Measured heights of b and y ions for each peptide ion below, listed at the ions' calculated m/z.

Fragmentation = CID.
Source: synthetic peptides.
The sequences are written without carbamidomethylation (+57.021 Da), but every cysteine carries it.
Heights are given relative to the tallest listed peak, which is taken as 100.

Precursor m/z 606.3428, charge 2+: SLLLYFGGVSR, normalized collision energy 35
1037.567: 6 [b10];
1011.562: 21 [y9];
950.535: 15 [b9];
898.478: 50 [y8];
851.466: 3 [b8];
794.445: 12 [b7];
785.394: 100 [y7];
737.423: 21 [b6];
622.331: 68 [y6];
590.355: 29 [b5];
562.827: 21 [y10^2+];
506.285: 32 [y9^2+];
475.262: 47 [y5];
449.743: 6 [y8^2+];
427.292: 24 [b4];
418.241: 18 [y4];
361.219: 6 [y3];
314.207: 41 [b3];
262.151: 15 [y2];
201.123: 12 [b2]

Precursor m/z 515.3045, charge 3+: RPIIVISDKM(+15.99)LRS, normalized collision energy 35
894.541: 35 [b8];
852.424: 29 [y7];
779.514: 47 [b7];
765.392: 18 [y6];
719.932: 29 [b12^2+];
694.403: 29 [y12^2+];
692.482: 29 [b6];
650.365: 24 [y5];
579.398: 76 [b5];
532.792: 6 [y9^2+];
522.270: 18 [y4];
483.258: 29 [y8^2+];
480.329: 100 [b4];
447.774: 6 [b8^2+];
426.716: 35 [y7^2+];
390.261: 18 [b7^2+];
383.200: 18 [y6^2+];
375.235: 18 [y3];
367.245: 12 [b3];
325.686: 47 [y5^2+]

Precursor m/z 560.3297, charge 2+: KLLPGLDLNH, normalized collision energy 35
991.557: 13 [y9];
964.583: 14 [b9];
878.473: 22 [y8];
850.540: 3 [b8];
765.389: 100 [y7];
737.456: 10 [b7];
668.336: 5 [y6];
622.429: 4 [b6];
611.315: 2 [y5];
498.231: 5 [y4];
496.282: 1 [y9^2+];
439.740: 6 [y8^2+];
383.204: 13 [y3];
355.270: 28 [b3];
270.120: 2 [y2];
242.186: 4 [b2]